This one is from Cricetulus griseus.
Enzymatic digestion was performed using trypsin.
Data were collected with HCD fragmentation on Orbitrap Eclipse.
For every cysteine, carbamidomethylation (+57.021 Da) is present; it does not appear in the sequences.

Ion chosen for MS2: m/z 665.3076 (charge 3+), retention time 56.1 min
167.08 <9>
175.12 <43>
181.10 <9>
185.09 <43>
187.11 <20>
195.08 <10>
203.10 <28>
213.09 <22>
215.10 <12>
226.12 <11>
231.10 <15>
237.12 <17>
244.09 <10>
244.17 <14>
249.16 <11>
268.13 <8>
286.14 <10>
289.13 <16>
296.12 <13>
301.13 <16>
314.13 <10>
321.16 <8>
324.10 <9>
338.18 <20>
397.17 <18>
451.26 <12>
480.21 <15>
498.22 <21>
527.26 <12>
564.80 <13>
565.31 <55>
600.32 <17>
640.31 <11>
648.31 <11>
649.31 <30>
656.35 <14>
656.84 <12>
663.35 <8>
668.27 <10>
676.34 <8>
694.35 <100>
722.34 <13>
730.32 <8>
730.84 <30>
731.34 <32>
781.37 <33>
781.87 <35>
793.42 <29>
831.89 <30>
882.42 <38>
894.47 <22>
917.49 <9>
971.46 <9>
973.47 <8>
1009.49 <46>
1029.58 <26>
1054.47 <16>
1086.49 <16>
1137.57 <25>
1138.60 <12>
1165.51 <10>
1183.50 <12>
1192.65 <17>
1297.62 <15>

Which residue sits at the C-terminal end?
Arginine, written R.

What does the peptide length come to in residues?
Peptide length = 16 residues.

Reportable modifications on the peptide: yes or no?
Nope.

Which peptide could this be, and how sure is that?
ETTTTYCKDTVENIYR, probability 0.99

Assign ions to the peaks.
175.12 (y1), 203.10 (a2), 213.09 (b2-H2O), 231.10 (b2), 244.09 (internal EN), 289.13 (internal CK), 314.13 (b3-H2O), 321.16 (y2-NH3), 324.10 (internal YC), 338.18 (y2), 451.26 (y3), 565.31 (y4), 640.31 (y10-H2O^2+), 649.31 (y10^2+), 676.34 (y5-H2O), 694.35 (y5), 722.34 (y11-NH3^2+), 730.84 (y11^2+), 731.34 (y11^2+ M+1), 781.37 (y12^2+), 781.87 (y12^2+ M+1), 793.42 (y6), 831.89 (y13^2+), 882.42 (y14^2+), 894.47 (y7), 1009.49 (y8), 1137.57 (y9), 1183.50 (b10-H2O), 1297.62 (y10)

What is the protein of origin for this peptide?
Lamina-associated polypeptide 2, isoforms beta/delta/epsilon/gamma (H671_1g3499, A0A061ILB0), residues 314 to 329 (other genes whose proteins hold it: 1).

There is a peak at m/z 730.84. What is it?
The ion at m/z 730.84 is y11^2+, corresponding to the last 11 residues (YCKDTVENIYR), charge 2+.

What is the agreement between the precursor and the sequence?
By calculation the m/z is 665.3106, which means an error of -4.5 ppm.

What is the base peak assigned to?
The signal at m/z 694.35 corresponds to y5, namely the last 5 residues (ENIYR), charge 1+.